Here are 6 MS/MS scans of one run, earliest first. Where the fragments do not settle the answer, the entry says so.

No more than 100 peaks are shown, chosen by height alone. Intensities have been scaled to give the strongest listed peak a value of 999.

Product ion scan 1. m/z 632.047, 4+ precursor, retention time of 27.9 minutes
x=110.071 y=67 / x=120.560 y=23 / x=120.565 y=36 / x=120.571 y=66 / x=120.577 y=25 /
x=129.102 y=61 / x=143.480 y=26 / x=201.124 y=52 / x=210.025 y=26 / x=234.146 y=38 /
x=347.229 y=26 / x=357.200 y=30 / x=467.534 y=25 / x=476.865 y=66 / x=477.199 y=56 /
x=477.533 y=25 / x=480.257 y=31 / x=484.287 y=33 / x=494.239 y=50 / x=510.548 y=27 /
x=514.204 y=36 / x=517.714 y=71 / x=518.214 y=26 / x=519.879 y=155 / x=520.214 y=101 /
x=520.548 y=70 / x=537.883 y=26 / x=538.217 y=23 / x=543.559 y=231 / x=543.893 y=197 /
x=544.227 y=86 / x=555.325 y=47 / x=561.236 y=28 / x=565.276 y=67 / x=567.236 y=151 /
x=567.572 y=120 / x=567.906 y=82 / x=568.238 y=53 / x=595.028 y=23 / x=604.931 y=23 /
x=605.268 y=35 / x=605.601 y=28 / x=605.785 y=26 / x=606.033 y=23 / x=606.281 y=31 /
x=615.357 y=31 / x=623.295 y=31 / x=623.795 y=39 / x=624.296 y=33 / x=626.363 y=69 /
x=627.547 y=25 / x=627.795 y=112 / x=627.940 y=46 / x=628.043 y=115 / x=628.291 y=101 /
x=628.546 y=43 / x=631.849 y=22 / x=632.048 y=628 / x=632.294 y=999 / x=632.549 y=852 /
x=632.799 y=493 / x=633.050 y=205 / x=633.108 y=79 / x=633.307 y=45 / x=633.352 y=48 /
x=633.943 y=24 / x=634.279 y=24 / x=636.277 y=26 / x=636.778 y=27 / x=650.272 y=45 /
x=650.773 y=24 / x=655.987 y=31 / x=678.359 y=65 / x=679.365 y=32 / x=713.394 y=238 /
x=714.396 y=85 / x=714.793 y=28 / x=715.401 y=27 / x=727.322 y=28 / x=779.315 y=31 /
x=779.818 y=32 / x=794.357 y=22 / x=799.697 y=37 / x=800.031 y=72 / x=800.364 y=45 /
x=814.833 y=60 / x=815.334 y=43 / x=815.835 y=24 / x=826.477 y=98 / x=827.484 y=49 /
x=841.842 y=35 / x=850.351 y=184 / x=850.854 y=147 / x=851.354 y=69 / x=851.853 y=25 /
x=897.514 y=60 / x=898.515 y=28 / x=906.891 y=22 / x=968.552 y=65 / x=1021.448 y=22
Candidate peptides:
- (carb)-KMEESRDDQHEEAALSAAHLSK, likely
- K(carb)MEESRDDQHEEAALSAAHLSK, unlikely
Too few site-determining ions to place the modification firmly.
Ions assigned for the leading candidate:
  110.071 imm(H)
  129.102 y(1)-H2O
  201.124 int(LS)
  234.146 y(2)
  347.229 y(3)
  357.200 y(7)^2+
  476.865 b(11)^3+
  477.199 b(11)^3+ isotope
  477.533 b(11)^3+ 2nd isotope
  484.287 y(4)
  517.714 b(8)^2+
  518.214 b(8)^2+ isotope
  519.879 b(12)^3+
  520.214 b(12)^3+ isotope
  520.548 b(12)^3+ 2nd isotope
  543.559 b(13)^3+
  543.893 b(13)^3+ isotope
  544.227 b(13)^3+ 2nd isotope
  555.325 y(5)
  561.236 b(4)
  567.236 b(14)^3+
  567.572 b(14)^3+ isotope
  567.906 b(14)^3+ 2nd isotope
  568.238 b(14)^3+ 3rd isotope
  604.931 b(15)^3+
  605.268 b(15)^3+ isotope
  605.601 b(15)^3+ 2nd isotope
  626.363 y(6)
  627.547 p-H2O^4+
  627.795 p-NH3^4+
  628.043 p-NH3^4+ isotope
  628.291 p-NH3^4+ 2nd isotope
  628.546 p-NH3^4+ 3rd isotope
  632.048 p^4+
  632.294 p^4+ isotope
  632.549 p^4+ 2nd isotope
  632.799 p^4+ 3rd isotope
  633.943 b(16)^3+
  634.279 b(16)^3+ isotope
  650.272 b(10)^2+
  650.773 b(10)^2+ isotope
  713.394 y(7)
  714.396 y(7) isotope
  714.793 b(11)^2+
  715.401 y(7) 2nd isotope
  779.315 b(12)^2+
  779.818 b(12)^2+ isotope
  814.833 b(13)^2+
  815.334 b(13)^2+ isotope
  815.835 b(13)^2+ 2nd isotope
  826.477 y(8)
  827.484 y(8) isotope
  841.842 b(14)-NH3^2+
  850.351 b(14)^2+
  850.854 b(14)^2+ isotope
  851.354 b(14)^2+ 2nd isotope
  851.853 b(14)^2+ 3rd isotope
  897.514 y(9)
  898.515 y(9) isotope
  906.891 b(15)^2+
  968.552 y(10)
  1021.448 b(18)^2+

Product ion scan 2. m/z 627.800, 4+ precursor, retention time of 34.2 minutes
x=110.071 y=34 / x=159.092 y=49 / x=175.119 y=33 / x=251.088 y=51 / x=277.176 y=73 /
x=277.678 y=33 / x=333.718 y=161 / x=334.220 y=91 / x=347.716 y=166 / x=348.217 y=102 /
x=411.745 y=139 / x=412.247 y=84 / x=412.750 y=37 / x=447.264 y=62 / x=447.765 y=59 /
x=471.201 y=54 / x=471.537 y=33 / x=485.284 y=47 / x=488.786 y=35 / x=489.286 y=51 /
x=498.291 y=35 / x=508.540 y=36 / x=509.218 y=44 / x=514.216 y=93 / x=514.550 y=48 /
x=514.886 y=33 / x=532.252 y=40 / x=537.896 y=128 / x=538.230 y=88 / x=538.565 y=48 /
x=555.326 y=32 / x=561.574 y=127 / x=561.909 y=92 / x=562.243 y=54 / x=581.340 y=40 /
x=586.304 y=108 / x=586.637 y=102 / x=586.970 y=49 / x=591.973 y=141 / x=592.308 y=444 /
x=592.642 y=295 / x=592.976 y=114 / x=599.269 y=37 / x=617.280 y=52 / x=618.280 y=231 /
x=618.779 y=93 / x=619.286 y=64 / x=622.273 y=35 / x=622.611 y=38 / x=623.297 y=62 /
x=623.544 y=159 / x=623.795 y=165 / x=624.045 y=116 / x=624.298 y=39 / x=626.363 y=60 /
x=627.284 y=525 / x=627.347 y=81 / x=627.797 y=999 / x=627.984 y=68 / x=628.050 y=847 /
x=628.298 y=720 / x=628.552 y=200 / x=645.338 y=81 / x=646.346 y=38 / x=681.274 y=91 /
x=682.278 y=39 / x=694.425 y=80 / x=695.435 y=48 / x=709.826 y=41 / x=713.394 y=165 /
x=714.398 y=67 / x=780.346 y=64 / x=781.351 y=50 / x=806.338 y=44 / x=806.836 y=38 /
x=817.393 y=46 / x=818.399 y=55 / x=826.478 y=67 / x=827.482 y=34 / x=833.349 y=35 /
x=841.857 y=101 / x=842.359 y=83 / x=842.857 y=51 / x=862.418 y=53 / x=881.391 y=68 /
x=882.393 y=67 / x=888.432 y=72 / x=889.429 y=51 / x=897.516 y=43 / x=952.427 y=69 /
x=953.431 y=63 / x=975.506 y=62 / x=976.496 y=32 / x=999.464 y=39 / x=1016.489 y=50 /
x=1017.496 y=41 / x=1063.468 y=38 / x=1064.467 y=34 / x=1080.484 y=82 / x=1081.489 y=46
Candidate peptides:
- (+26)-KMEESRDDQHEEAALSAAHLSK, likely
Ions assigned:
  110.071 imm(H)
  471.201 b(11)^3+
  471.537 b(11)^3+ isotope
  509.218 b(8)^2+
  514.216 b(12)^3+
  514.550 b(12)^3+ isotope
  514.886 b(12)^3+ 2nd isotope
  537.896 b(13)^3+
  538.230 b(13)^3+ isotope
  538.565 b(13)^3+ 2nd isotope
  555.326 y(5)
  561.574 b(14)^3+
  561.909 b(14)^3+ isotope
  562.243 b(14)^3+ 2nd isotope
  599.269 b(15)^3+
  623.297 p-H2O^4+
  623.544 p-NH3^4+
  623.795 p-NH3^4+ isotope
  624.045 p-NH3^4+ 2nd isotope
  624.298 p-NH3^4+ 3rd isotope
  627.797 p^4+
  628.050 p^4+ isotope
  628.298 p^4+ 2nd isotope
  628.552 p^4+ 3rd isotope
  713.394 y(7)
  714.398 y(7) isotope
  806.338 b(13)^2+
  806.836 b(13)^2+ isotope
  826.478 y(8)
  827.482 y(8) isotope
  833.349 b(14)-NH3^2+
  841.857 b(14)^2+
  842.359 b(14)^2+ isotope
  842.857 b(14)^2+ 2nd isotope
  897.516 y(9)

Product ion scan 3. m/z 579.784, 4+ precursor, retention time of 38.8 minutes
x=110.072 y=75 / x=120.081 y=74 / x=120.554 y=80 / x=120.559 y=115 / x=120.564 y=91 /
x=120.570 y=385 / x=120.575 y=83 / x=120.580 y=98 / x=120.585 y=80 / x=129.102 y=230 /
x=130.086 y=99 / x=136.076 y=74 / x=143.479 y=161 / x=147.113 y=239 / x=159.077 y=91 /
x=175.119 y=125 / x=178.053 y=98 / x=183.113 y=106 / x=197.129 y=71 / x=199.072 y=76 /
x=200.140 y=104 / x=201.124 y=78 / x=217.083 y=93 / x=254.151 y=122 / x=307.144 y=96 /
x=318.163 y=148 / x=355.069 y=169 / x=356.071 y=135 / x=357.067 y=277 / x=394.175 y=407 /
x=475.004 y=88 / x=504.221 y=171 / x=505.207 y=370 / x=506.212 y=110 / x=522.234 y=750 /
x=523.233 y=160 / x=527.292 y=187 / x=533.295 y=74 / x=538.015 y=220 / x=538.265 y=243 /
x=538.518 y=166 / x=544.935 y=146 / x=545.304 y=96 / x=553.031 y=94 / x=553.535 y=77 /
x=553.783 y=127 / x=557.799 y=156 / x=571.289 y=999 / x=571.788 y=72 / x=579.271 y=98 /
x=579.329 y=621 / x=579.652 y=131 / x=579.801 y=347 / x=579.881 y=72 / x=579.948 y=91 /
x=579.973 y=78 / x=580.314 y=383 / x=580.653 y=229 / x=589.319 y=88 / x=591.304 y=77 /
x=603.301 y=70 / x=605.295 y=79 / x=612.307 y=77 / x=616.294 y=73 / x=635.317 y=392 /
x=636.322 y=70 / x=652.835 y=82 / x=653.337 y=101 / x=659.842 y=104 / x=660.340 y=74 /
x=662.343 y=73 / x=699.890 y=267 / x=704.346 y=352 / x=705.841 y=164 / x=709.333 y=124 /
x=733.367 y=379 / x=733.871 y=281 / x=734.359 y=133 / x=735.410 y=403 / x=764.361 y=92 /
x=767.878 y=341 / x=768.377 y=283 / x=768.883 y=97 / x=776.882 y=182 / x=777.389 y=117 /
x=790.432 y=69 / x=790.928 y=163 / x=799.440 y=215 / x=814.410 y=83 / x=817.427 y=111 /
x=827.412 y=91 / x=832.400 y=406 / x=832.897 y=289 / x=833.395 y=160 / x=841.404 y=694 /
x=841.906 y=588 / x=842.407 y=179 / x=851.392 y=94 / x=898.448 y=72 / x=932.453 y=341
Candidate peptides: none found

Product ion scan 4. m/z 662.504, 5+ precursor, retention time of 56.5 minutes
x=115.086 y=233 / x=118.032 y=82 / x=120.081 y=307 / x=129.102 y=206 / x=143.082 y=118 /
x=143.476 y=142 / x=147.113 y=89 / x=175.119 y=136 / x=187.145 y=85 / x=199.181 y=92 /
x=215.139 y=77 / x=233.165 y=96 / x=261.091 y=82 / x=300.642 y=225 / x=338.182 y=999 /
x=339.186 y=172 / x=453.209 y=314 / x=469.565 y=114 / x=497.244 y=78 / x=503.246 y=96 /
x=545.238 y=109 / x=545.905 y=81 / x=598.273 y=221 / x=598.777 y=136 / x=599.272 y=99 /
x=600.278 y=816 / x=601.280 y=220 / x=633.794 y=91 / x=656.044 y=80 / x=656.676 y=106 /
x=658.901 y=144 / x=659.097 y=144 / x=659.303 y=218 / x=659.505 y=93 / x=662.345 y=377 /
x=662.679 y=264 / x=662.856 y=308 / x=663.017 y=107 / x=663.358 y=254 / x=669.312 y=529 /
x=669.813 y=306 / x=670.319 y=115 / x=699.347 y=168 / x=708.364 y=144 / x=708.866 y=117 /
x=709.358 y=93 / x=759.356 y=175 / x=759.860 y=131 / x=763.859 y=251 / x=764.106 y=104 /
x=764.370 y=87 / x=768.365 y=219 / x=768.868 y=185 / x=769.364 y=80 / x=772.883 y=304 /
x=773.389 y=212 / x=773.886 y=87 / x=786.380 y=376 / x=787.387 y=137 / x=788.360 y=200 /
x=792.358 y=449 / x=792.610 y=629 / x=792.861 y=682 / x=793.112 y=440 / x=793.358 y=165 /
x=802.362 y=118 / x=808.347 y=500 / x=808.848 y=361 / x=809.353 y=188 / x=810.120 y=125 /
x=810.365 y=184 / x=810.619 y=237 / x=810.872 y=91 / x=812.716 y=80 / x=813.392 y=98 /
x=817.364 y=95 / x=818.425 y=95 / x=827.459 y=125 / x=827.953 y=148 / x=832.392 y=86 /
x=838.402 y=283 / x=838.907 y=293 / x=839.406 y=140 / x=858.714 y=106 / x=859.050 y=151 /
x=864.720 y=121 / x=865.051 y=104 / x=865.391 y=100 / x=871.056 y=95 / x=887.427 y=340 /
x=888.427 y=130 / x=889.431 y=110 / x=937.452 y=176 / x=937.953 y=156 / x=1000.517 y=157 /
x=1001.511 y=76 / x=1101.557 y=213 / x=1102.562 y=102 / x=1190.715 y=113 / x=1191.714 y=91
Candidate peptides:
- AADDRNETGRPAT(ph)PTMEADKTLTSVFDYR, possible
- AADDRNET(ph)GRPATPTMEADKTLTSVFDYR, unlikely
Too few site-determining ions to place the modification firmly.
Ions assigned for the leading candidate:
  115.086 a(2)
  120.081 imm(F)
  143.082 b(2)
  175.119 y(1)
  187.145 int(TL-CO)
  215.139 int(TL)
  261.091 int(ME)
  300.642 y(4)^2+
  338.182 y(2)
  339.186 y(2) isotope
  453.209 y(3)
  545.238 b(15)^3+
  600.278 y(4)
  601.280 y(4) isotope
  658.901 p-H2O^5+
  659.097 p-NH3^5+
  659.303 p-NH3^5+ isotope
  659.505 p-NH3^5+ 2nd isotope
  669.312 b(13)-H3PO4^2+
  669.813 b(13)-H3PO4^2+ isotope
  670.319 b(13)-H3PO4^2+ 2nd isotope
  699.347 y(5)
  708.364 y(12)^2+
  708.866 y(12)^2+ isotope
  768.365 y(6)-H2O
  769.364 y(6)-H2O isotope
  772.883 y(13)^2+
  773.389 y(13)^2+ isotope
  773.886 y(13)^2+ 2nd isotope
  786.380 y(6)
  787.387 y(6) isotope
  808.347 b(15)-H2O^2+
  808.848 b(15)-H2O^2+ isotope
  809.353 b(15)-H2O^2+ 2nd isotope
  812.716 y(21)^3+
  838.402 y(14)^2+
  838.907 y(14)^2+ isotope
  839.406 y(14)^2+ 2nd isotope
  887.427 y(7)
  888.427 y(7) isotope
  889.431 y(7) 2nd isotope
  937.452 y(16)^2+
  937.953 y(16)^2+ isotope
  1000.517 y(8)
  1101.557 y(9)
  1102.562 y(9) isotope

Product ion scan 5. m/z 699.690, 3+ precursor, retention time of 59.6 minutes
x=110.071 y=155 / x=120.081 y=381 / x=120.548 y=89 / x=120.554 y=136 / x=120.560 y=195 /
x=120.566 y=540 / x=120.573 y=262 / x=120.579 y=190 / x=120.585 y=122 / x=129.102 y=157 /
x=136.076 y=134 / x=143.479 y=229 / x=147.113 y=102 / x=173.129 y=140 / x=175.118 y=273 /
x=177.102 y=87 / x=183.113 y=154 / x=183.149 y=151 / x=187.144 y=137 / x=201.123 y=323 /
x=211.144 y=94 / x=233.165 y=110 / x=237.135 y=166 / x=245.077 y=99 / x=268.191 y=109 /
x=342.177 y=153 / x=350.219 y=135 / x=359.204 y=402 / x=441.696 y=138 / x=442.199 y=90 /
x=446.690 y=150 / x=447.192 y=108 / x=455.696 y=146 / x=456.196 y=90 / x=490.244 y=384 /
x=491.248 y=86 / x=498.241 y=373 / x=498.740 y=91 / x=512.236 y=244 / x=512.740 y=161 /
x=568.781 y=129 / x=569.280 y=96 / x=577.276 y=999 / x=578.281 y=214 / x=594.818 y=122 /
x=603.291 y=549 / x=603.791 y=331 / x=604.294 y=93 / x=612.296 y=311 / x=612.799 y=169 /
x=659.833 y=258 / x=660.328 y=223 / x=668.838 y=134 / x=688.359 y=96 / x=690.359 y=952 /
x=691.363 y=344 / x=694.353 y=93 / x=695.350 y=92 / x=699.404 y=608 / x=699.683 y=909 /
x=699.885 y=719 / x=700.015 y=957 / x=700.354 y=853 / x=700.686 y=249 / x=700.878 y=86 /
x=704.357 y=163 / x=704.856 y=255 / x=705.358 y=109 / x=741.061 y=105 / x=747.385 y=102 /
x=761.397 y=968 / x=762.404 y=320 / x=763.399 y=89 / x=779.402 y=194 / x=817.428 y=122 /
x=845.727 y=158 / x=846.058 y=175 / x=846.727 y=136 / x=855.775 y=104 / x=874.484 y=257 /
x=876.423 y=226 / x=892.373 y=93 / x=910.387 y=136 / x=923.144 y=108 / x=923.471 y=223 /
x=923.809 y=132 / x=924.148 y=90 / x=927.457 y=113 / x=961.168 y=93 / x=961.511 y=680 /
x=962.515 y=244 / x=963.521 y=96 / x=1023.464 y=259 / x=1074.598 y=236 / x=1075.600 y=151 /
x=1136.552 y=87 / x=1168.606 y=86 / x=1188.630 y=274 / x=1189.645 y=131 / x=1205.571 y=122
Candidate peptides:
- VHINGC(triox)HTLLSLALSMPSR, probable
Explained intensity: 52%
Protein's organism: Caenorhabditis elegans
Ions assigned:
  110.071 imm(H)
  173.129 int(LS-CO)
  175.118 y(1)
  183.113 int(LS-H2O)
  201.123 int(LS)
  237.135 b(2)
  342.177 y(3)-NH3
  350.219 b(3)
  359.204 y(3)
  446.690 b(8)-H2O^2+
  447.192 b(8)-H2O^2+ isotope
  455.696 b(8)^2+
  456.196 b(8)^2+ isotope
  490.244 y(4)
  491.248 y(4) isotope
  512.236 b(9)^2+
  512.740 b(9)^2+ isotope
  568.781 b(10)^2+
  569.280 b(10)^2+ isotope
  577.276 y(5)
  578.281 y(5) isotope
  603.291 b(11)-H2O^2+
  603.791 b(11)-H2O^2+ isotope
  604.294 b(11)-H2O^2+ 2nd isotope
  612.296 b(11)^2+
  612.799 b(11)^2+ isotope
  659.833 b(12)-H2O^2+
  660.328 b(12)-H2O^2+ isotope
  668.838 b(12)^2+
  690.359 y(6)
  691.363 y(6) isotope
  704.357 b(13)^2+
  704.856 b(13)^2+ isotope
  705.358 b(13)^2+ 2nd isotope
  761.397 y(7)
  762.404 y(7) isotope
  874.484 y(8)
  892.373 b(8)-H2O
  910.387 b(8)
  961.511 y(9)
  962.515 y(9) isotope
  963.521 y(9) 2nd isotope
  1023.464 b(9)
  1074.598 y(10)
  1075.600 y(10) isotope
  1136.552 b(10)
  1205.571 b(11)-H2O

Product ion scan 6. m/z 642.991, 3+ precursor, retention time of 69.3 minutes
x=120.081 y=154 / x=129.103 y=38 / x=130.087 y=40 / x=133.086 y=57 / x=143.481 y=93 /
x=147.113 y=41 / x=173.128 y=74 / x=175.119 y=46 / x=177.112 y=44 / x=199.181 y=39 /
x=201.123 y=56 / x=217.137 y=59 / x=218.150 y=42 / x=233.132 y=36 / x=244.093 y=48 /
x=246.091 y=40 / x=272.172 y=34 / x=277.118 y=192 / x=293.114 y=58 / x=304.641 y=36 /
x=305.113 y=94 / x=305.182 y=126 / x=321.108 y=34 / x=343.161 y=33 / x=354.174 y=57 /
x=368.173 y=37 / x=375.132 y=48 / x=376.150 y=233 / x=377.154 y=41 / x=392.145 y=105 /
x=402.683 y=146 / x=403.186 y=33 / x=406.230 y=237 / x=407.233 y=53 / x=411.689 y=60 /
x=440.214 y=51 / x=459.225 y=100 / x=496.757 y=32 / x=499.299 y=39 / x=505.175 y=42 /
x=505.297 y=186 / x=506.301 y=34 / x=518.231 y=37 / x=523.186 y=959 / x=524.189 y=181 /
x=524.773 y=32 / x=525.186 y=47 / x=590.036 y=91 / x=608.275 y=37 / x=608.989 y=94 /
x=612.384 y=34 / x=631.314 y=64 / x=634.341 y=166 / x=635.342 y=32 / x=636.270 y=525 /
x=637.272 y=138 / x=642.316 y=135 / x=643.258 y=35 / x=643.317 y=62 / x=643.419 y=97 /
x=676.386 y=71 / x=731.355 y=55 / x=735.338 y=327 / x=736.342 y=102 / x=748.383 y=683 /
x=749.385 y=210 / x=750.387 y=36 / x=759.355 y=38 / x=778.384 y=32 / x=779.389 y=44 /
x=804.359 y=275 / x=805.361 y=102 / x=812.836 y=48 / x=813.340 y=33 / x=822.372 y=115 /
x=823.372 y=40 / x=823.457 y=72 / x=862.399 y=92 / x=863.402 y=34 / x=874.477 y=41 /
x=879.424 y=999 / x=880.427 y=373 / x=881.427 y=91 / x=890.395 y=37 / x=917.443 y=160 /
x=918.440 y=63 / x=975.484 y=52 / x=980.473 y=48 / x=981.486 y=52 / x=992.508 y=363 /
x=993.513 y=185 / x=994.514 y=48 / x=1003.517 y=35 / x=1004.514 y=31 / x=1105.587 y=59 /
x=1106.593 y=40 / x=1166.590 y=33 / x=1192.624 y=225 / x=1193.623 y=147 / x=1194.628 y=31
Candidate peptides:
- (+26)-DYAM(ox)IVSLLMNEVTSAK, probable
Explained intensity: 76%
Protein's organism: Caenorhabditis elegans
Ions assigned:
  129.103 y(1)-H2O
  130.087 y(1)-NH3
  147.113 y(1)
  201.123 y(2)-NH3
  218.150 y(2)
  244.093 int(NE)
  246.091 int(MN)
  277.118 a(2)
  305.113 b(2)
  305.182 y(3)
  343.161 int(NEV)
  375.132 int(MNE)
  376.150 b(3)
  377.154 b(3) isotope
  406.230 y(4)
  407.233 y(4) isotope
  440.214 y(8)^2+
  496.757 y(9)^2+
  505.175 b(4)-H2O
  505.297 y(5)
  506.301 y(5) isotope
  523.186 b(4)
  524.189 b(4) isotope
  608.275 a(5)
  634.341 y(6)
  635.342 y(6) isotope
  636.270 b(5)
  637.272 b(5) isotope
  731.355 y(7)-NH3
  735.338 b(6)
  736.342 b(6) isotope
  748.383 y(7)
  749.385 y(7) isotope
  750.387 y(7) 2nd isotope
  804.359 b(7)-H2O
  805.361 b(7)-H2O isotope
  822.372 b(7)
  823.372 b(7) isotope
  862.399 y(8)-NH3
  863.402 y(8)-NH3 isotope
  879.424 y(8)
  880.427 y(8) isotope
  881.427 y(8) 2nd isotope
  917.443 b(8)-H2O
  918.440 b(8)-H2O isotope
  975.484 y(9)-NH3
  992.508 y(9)
  993.513 y(9) isotope
  994.514 y(9) 2nd isotope
  1105.587 y(10)
  1106.593 y(10) isotope
  1192.624 y(11)
  1193.623 y(11) isotope
  1194.628 y(11) 2nd isotope

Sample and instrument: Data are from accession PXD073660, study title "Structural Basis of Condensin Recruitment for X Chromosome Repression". The specimen is from Caenorhabditis elegans. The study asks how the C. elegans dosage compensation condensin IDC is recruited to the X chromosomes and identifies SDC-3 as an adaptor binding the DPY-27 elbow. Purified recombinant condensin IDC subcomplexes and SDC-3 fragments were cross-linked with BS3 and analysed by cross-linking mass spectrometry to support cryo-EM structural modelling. Experimental condition: treatment: BS3 cross-linking; dose: 0.5 mM BS3; extract: in-gel trypsin digest of cross-linked bands. Proteolysis: trypsin. Analysis was carried out on Orbitrap Ascend.